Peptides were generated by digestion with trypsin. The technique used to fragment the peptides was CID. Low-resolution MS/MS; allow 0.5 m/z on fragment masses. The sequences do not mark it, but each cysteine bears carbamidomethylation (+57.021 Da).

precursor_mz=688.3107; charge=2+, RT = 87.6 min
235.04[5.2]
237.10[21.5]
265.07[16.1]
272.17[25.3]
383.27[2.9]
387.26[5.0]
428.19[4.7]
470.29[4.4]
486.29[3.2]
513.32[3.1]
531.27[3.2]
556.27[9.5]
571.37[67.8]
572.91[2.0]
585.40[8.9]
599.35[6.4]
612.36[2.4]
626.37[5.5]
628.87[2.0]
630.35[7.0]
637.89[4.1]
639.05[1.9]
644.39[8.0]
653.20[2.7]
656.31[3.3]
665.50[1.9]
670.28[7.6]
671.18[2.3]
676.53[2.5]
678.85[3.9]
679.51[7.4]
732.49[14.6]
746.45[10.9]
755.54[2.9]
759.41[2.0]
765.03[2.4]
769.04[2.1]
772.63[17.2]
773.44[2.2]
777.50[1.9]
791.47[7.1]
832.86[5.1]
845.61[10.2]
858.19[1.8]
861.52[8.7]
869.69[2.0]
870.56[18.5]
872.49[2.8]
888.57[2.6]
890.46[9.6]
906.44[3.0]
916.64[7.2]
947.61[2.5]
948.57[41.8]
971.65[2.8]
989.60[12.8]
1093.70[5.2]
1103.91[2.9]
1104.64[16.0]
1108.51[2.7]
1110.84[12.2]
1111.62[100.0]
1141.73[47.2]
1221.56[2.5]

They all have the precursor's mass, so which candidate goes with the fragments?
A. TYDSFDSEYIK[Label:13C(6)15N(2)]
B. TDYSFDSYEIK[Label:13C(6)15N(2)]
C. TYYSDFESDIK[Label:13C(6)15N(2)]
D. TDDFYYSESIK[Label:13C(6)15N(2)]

Option C. Matched fragment ions of the b and y series: 6 for A, 3 for B, 16 for C and 4 for D.

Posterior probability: 99%
Assigned peaks: 237.10: a2 | 265.07: b2 | 383.27: y3 | 428.19: b3 | 470.29: y4 | 556.27: y9++ | 599.35: y5 | 612.36: b5-H2O | 630.35: b5 | 637.89: y10++ | 679.51: p-H2O++ | 746.45: y6 | 759.41: b6-H2O | 777.50: b6 | 861.52: y7 | 888.57: b7-H2O | 906.44: b7 | 948.57: y8 | 1108.51: b9 | 1111.62: y9 | 1221.56: b10